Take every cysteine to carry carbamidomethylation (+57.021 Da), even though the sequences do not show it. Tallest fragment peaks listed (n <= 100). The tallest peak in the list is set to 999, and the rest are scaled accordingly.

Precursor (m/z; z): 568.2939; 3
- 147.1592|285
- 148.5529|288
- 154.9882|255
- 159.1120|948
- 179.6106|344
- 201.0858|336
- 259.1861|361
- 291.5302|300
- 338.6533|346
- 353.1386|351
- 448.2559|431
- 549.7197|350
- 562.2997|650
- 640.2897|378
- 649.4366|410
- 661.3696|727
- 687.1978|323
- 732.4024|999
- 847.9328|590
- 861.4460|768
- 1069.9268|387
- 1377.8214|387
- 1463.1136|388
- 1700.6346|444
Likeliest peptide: GATEAVEIAEAVNGMLK 0.90
Mods: none
Formula: C72H123N19O26S
Theoretical neutral mass: 1701.8607 Da
Precursor mass error: -0.5 ppm
Cleavages seen: 5 of 16
Protein's organism: Mycolicibacterium smegmatis
Neutral mass: 1701.860 Da
Peaks accounted for: 732.4024 (y7); 861.4460 (y8); 661.3696 (y6); 562.2997 (y5); 448.2559 (y4); 640.2897 (b7-18)

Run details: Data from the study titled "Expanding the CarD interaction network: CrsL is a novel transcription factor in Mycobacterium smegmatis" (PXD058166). This one is from Mycolicibacterium smegmatis. Recorded for this sample: material: cells; genotype: ApeB-FLAG; treatment: anhydrotetracycline induction; dose: 10 ng/mL anhydrotetracycline; time: stationary phase (24 h); medium: Middlebrook 7H9 with 0.2% glycerol and 0.05% Tween 80; extract: anti-FLAG immunoprecipitation eluate. The enzyme used for digestion was trypsin. The measurements used Orbitrap Fusion Lumos as the mass spectrometer and HCD for fragmentation.